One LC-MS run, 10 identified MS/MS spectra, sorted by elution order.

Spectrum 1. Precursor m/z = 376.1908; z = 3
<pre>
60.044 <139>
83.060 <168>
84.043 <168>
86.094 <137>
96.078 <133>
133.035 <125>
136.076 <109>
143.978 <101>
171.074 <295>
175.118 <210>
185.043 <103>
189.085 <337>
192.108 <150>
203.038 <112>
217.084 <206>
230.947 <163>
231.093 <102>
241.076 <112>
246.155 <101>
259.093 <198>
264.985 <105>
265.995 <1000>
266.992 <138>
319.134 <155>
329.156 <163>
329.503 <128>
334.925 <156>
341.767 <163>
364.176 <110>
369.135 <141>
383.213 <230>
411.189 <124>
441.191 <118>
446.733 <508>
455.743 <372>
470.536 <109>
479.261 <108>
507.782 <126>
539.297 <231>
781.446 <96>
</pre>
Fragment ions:
| m/z | ion |
|---|---|
| 175.118 | y1 +R |
| 246.155 | y2 +A |
| 383.213 | y3 +H |
| 192.108 | y3²⁺ |
| 539.297 | y5 +GV |
| 781.446 | y7 +EI |
| 455.743 | y8²⁺ +E |
| 217.084 | b2 +SE |
| 446.733 | y8-H2O²⁺ |
| 60.044 | a1 |
| 189.085 | a2 |
| 84.043 | imm(E-H2O) |
| 86.094 | imm(L/I) |
Candidate: SEEEIGVHAR, probability 99%
PTMs: none
Calculated mass: 1125.5415 Da
Backbone bonds with an ion: 6 of 9
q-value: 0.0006
From protein: 4-hydroxy-tetrahydrodipicolinate reductase (dapB, I3R3L4)
Taxon: Haloferax mediterranei

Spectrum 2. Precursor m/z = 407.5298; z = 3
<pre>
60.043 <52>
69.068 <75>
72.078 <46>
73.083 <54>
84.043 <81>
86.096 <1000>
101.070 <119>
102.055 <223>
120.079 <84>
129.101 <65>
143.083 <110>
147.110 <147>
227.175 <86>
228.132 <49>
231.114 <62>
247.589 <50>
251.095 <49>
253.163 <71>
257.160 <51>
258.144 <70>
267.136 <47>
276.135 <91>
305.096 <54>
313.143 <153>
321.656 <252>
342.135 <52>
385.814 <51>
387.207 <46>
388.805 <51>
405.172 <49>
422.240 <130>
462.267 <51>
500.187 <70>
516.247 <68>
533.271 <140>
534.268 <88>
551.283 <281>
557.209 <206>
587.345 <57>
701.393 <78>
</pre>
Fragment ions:
| m/z | ion |
|---|---|
| 422.240 | y3 +FQK |
| 551.283 | y4 +E |
| 500.187 | b4 |
| 557.209 | b5 +G |
| 129.101 | y1-H2O |
| 257.160 | y2-H2O |
| 258.144 | y2-NH3 |
| 533.271 | y4-H2O |
| 267.136 | y4-H2O²⁺ |
| 276.135 | internal FQ |
| 84.043 | imm(E-H2O) |
| 86.096 | imm(L/I) |
| 101.070 | imm(Q) |
| 102.055 | imm(E) |
| 120.079 | imm(F) |
Candidate: SM(+15.99)HQGIEFQK, probability 90%
PTMs: oxidation on M2
Calculated mass: 1219.5656 Da
Backbone bonds with an ion: 4 of 9
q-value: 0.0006
From protein: PHA granule-associated protein PhaP (phaP, I3R9Z2)
Taxon: Haloferax mediterranei

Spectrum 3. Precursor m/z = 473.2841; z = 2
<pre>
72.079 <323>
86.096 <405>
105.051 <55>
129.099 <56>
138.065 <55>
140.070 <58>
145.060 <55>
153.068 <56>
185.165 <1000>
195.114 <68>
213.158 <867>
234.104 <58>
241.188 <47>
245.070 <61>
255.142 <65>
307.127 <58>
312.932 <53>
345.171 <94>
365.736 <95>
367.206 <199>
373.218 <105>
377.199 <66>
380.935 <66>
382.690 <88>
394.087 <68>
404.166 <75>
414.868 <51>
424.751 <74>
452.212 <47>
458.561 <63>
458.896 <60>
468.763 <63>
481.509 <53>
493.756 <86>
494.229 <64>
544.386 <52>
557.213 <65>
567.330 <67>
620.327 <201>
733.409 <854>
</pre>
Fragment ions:
| m/z | ion |
|---|---|
| 377.199 | y3 +TEK |
| 620.327 | y6 +GSV |
| 733.409 | y7 +L |
| 367.206 | y7²⁺ |
| 213.158 | b2 +VI |
| 185.165 | a2 |
| 145.060 | internal GS |
| 72.079 | imm(V) |
| 86.096 | imm(L/I) |
Candidate: VILGSVTEK, probability 85%
PTMs: none
Calculated mass: 944.5542 Da
Backbone bonds with an ion: 3 of 8
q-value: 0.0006
From protein: Universal stress protein (usp22, I3R9Q8)
Taxon: Haloferax mediterranei

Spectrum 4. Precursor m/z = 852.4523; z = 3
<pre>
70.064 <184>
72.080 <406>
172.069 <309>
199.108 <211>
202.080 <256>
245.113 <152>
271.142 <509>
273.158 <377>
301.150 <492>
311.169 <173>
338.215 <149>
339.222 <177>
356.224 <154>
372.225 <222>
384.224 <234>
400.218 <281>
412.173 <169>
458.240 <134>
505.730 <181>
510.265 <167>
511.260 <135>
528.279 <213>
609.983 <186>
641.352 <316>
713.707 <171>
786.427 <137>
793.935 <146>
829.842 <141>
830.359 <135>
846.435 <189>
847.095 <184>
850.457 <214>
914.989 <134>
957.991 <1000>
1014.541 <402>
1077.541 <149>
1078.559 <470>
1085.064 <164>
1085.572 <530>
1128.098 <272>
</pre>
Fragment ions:
| m/z | ion |
|---|---|
| 850.457 | y15²⁺ |
| 957.991 | y17²⁺ +SQ |
| 1014.541 | y18²⁺ +I |
| 1078.559 | y19²⁺ +Q |
| 1128.098 | y20²⁺ +V |
| 202.080 | b3 +GSG |
| 301.150 | b4 +V |
| 400.218 | b5 +V |
| 528.279 | b6 +Q |
| 641.352 | b7 +I |
| 510.265 | b6-H2O |
| 511.260 | b6-NH3 |
| 372.225 | a5 |
| 846.435 | prec-H2O³⁺ |
| 384.224 | internal GVVQ |
| 70.064 | imm(P) |
| 72.080 | imm(V) |
Candidate: GSGVVQISQNSTSPELTSRPELLR, probability 90%
PTMs: none
Calculated mass: 2554.3351 Da
Backbone bonds with an ion: 6 of 23
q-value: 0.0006

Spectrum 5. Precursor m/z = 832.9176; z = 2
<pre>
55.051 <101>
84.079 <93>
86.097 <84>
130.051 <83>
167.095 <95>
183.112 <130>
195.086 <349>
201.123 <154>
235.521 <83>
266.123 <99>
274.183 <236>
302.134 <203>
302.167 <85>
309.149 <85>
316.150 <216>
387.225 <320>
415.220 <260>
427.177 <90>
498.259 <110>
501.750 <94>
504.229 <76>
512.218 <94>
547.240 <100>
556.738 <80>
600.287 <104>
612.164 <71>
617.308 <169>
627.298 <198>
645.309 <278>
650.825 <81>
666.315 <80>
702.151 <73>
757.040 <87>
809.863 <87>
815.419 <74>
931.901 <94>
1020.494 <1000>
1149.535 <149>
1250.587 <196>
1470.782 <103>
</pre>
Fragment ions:
| m/z | ion |
|---|---|
| 274.183 | y2 +VR |
| 1020.494 | y8 |
| 1149.535 | y9 +E |
| 1250.587 | y10 +T |
| 201.123 | b2 +LS |
| 316.150 | b3 +D |
| 415.220 | b4 +V |
| 645.309 | b6 +TE |
| 501.750 | y8-H2O²⁺ |
| 666.315 | y11-H2O²⁺ |
| 183.112 | b2-H2O |
| 498.259 | b5-H2O |
| 627.298 | b6-H2O |
| 387.225 | a4 |
| 617.308 | a6 |
| 302.134 | internal SDV |
| 86.097 | imm(L/I) |
Candidate: LSDVTEPEEYLDVR, probability 90%
PTMs: none
Calculated mass: 1663.7941 Da
Backbone bonds with an ion: 6 of 13
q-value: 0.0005
From protein: Thymidylate synthase (thyA, I3R8M3)
Taxon: Haloferax mediterranei

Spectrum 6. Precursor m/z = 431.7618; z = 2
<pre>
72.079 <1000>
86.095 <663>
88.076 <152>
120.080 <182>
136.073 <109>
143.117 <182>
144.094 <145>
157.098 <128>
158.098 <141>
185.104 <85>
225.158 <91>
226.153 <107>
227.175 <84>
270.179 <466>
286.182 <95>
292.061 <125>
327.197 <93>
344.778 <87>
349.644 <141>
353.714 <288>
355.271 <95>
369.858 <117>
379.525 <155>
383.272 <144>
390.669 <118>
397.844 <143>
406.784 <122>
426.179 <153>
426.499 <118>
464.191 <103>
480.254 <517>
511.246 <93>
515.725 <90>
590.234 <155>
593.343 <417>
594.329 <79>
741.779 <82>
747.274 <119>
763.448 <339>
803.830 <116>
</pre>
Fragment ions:
| m/z | ion |
|---|---|
| 480.254 | y4 |
| 593.343 | y5 +L |
| 353.714 | y6²⁺ +L |
| 763.448 | y7 +G |
| 157.098 | b2 +VG |
| 270.179 | b3 +L |
| 383.272 | b4 +L |
| 355.271 | a4 |
| 227.175 | internal LL |
| 72.079 | imm(V) |
| 86.095 | imm(L/I) |
| 120.080 | imm(F) |
Candidate: VGLLSFAR, probability 95%
PTMs: none
Calculated mass: 861.5072 Da
Backbone bonds with an ion: 4 of 7
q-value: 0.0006
From protein: Nucleotide pyrophosphatase (HFX_1590, I3R4Y6)
Taxon: Haloferax mediterranei

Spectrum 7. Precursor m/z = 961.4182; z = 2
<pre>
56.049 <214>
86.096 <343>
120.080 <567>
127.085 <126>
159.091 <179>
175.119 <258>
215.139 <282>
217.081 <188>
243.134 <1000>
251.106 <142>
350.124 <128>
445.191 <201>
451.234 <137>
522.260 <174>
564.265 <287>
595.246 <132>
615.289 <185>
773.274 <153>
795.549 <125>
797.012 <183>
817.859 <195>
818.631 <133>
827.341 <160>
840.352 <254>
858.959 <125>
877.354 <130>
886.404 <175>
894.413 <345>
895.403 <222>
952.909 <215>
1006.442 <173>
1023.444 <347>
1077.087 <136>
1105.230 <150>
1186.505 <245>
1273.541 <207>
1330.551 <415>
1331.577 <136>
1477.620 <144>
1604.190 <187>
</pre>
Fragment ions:
| m/z | ion |
|---|---|
| 175.119 | y1 +R |
| 451.234 | y3 +EF |
| 522.260 | y4 +A |
| 894.413 | y7 +GWE |
| 1023.444 | y8 +E |
| 1186.505 | y9 +Y |
| 1273.541 | y10 +S |
| 1330.551 | y11 +G |
| 1477.620 | y12 +F |
| 840.352 | y14²⁺ +SD |
| 243.134 | b2 +IE |
| 445.191 | b4 +SD |
| 1006.442 | y8-NH3 |
| 215.139 | a2 |
| 952.909 | prec-NH3²⁺ |
| 217.081 | internal ES |
| 86.096 | imm(L/I) |
| 120.080 | imm(F) |
| 159.091 | imm(W) |
Candidate: IESDFGSYEGWEAEFR, probability 99%
PTMs: none
Calculated mass: 1920.8166 Da
Backbone bonds with an ion: 10 of 15
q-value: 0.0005
From protein: Superoxide dismutase (sodA, I3RA82)
Taxon: Haloferax mediterranei

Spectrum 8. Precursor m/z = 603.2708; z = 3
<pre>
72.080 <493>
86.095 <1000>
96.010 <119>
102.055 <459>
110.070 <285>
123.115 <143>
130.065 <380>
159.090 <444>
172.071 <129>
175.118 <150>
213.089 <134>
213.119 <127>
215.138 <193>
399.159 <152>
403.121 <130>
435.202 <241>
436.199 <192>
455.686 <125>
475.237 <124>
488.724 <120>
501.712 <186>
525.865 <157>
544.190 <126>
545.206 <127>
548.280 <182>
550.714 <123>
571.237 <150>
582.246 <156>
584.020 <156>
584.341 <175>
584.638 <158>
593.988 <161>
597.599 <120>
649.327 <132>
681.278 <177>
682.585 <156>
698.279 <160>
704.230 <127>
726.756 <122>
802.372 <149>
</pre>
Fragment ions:
| m/z | ion |
|---|---|
| 175.118 | y1 +R |
| 435.202 | y3 +ME |
| 548.280 | y4 +L |
| 649.327 | y5 +T |
| 681.278 | b6 |
| 86.095 | imm(L/I) |
| 102.055 | imm(E) |
| 110.070 | imm(H) |
| 159.090 | imm(W) |
Candidate: ADDLHEYWETLMER, probability 90%
PTMs: none
Calculated mass: 1806.7883 Da
Backbone bonds with an ion: 5 of 13
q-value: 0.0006
From protein: Glyoxalase (glo, I3R2Z5)
Taxon: Haloferax mediterranei

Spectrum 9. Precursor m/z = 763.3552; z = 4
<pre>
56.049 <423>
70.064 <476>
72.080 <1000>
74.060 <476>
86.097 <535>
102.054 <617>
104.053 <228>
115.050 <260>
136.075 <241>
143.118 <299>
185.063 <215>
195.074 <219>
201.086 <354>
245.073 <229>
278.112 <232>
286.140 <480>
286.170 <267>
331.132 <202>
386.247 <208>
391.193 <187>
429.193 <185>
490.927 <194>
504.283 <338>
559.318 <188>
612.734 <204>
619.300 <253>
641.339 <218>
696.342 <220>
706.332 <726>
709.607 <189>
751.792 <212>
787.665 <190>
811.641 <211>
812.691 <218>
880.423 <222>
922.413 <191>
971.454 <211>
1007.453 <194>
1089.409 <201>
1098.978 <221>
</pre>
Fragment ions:
| m/z | ion |
|---|---|
| 391.193 | y3 +ESR |
| 504.283 | y4 +L |
| 619.300 | y5 +D |
| 706.332 | y6 +S |
| 1007.453 | y9 +ETA |
| 922.413 | y25³⁺ |
| 286.140 | b3 +VAD |
| 971.454 | b10 |
| 143.118 | a2 |
| 429.193 | internal ADLE |
| 72.080 | imm(V) |
| 74.060 | imm(T) |
| 86.097 | imm(L/I) |
| 102.054 | imm(E) |
Candidate: VADLEASVADLETERDEAEETASDLESR, probability 90%
PTMs: none
Calculated mass: 3049.3847 Da
Backbone bonds with an ion: 7 of 27
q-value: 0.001
From protein: Protein GrpE (grpE, Q9HHC2)
Taxon: Haloferax mediterranei

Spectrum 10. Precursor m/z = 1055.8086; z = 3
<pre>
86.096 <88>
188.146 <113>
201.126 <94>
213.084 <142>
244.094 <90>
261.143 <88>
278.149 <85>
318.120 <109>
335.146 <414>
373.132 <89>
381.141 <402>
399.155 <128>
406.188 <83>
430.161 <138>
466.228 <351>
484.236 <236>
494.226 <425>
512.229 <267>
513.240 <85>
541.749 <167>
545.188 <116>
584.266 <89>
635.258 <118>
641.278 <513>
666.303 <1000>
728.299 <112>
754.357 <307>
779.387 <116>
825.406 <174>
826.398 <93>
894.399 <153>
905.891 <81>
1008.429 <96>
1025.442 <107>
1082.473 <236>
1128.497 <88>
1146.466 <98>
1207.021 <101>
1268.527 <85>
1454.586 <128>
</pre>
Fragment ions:
| m/z | ion |
|---|---|
| 335.146 | y2 +C(+57.02)R |
| 406.188 | y3 +A |
| 666.303 | y5 +PY |
| 779.387 | y6 +L |
| 894.399 | y7 +D |
| 1025.442 | y8 +M |
| 513.240 | y8²⁺ |
| 1082.473 | y9 +G |
| 541.749 | y9²⁺ |
| 1268.527 | y11 +DA |
| 1454.586 | y13 +GE |
| 905.891 | y16²⁺ +LDQ |
| 399.155 | b4 |
| 512.229 | b5 +I |
| 641.278 | b6 +E |
| 754.357 | b7 +L |
| 825.406 | b8 +A |
| 318.120 | y2-NH3 |
| 1008.429 | y8-NH3 |
| 381.141 | b4-H2O |
| 494.226 | b5-H2O |
| 244.094 | internal NE |
| 373.132 | internal GEDA |
| 86.096 | imm(L/I) |
Candidate: (-17.03)-QGETIELASNETVLDQGEDAGMDLPYAC(+57.02)R, probability 99%
PTMs: cyclisation to pyroglutamate on the N-terminus and carbamidomethylation on C28
Calculated mass: 3164.3914 Da
Backbone bonds with an ion: 15 of 28
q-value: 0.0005
From protein: (2Fe-2S)-binding protein (fdx, I3R5R2)
Taxon: Haloferax mediterranei

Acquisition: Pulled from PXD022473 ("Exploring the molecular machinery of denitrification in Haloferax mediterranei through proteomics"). The specimen is from Haloferax mediterranei ATCC 33500. Experimental condition: strain: R-4 (ATCC 33500); material: membrane fraction (detergent micelles); genotype: wild type; treatment: anaerobic with 50 mM nitrate (denitrifying); time: 6 days anaerobic incubation; medium: 20% salt water with 0.5% yeast extract; extract: Triton X-100 solubilised membrane proteins; method: reversed-phase peptide LC, positive ESI QTOF, Auto MS/MS. Protease used: trypsin. Fragmented by CID.